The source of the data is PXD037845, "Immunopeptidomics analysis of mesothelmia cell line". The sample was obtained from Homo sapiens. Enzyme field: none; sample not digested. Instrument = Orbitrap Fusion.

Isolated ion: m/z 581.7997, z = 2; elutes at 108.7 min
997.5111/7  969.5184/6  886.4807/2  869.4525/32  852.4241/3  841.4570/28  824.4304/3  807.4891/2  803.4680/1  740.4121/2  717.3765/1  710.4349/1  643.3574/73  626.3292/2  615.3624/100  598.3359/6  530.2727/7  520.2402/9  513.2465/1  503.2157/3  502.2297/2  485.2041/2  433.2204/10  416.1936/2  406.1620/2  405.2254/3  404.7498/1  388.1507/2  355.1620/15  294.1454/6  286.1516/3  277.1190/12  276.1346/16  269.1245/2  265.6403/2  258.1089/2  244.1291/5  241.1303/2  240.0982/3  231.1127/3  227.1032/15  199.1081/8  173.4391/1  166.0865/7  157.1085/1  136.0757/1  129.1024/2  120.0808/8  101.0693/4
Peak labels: 166.09 y1 +F | 294.15 y2 +Q | 520.24 y4 +PE | 286.15 b2 +RE | 433.22 b3 +F | 530.27 b4 +P | 265.64 b4^2+ | 643.36 b5 +I | 740.41 b6 +P | 869.45 b7 +E | 997.51 b8 +Q | 276.13 y2-H2O | 277.12 y2-NH3 | 406.16 y3-NH3 | 502.23 y4-H2O | 503.22 y4-NH3 | 269.12 b2-NH3 | 416.19 b3-NH3 | 513.25 b4-NH3 | 626.33 b5-NH3 | 852.42 b7-NH3 | 405.23 a3 | 615.36 a5 | 841.46 a7 | 969.52 a8 | 199.11 internal-PE-CO | 227.10 internal-PE | 240.10 internal-EQ-H2O | 258.11 internal-EQ | 355.16 internal-PEQ | 120.08 imm(F)
Best candidate: REFPIPEQF - almost certain
Mods: none
Elemental formula: C55H79N13O15
Theoretical neutral mass: 1161.5819 Da
Cleavages seen: 7 of 8
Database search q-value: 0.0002
Species: Homo sapiens
Residues the ladder does not order: R1-E2